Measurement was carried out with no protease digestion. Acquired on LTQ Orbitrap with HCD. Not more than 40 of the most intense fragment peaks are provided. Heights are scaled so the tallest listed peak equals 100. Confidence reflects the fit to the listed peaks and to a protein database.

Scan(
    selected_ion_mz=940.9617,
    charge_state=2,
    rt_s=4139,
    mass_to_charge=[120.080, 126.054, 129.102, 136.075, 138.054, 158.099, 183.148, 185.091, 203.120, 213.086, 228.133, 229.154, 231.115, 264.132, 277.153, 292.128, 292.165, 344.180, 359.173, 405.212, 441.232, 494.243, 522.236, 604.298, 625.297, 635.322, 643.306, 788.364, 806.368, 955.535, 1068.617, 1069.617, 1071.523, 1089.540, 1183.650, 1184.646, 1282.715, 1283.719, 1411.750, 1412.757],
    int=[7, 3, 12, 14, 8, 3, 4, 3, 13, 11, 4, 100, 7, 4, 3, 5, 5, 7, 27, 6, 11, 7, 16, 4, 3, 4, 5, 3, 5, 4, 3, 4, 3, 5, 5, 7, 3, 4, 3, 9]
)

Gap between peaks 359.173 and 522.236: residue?
Delta = 163.063; match: tyrosine (Y) (residue mass 163.063).

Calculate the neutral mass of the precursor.
Computed: 1879.909 Da. Method: (m/z − 1.00728) × 2.

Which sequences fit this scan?
MVQYIYKYTSYPDPI
Estimated probability: 0.99
Runners-up: nothing close

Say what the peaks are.
immonium Y 136.075
internal PD-CO 185.091
a2+ 203.120
internal PD 213.086
internal VQ 228.133
y2+ 229.154
b2+ 231.115
internal QY-CO 264.132
internal YI 277.153
internal QY 292.128
internal YK 292.165
y3+ 344.180
b3+ 359.173
internal QYI 405.212
y4+ 441.232
a4+ 494.243
b4+ 522.236
y5+ 604.298
b5+ 635.322
b8-H2O+ 1071.523
b8+ 1089.540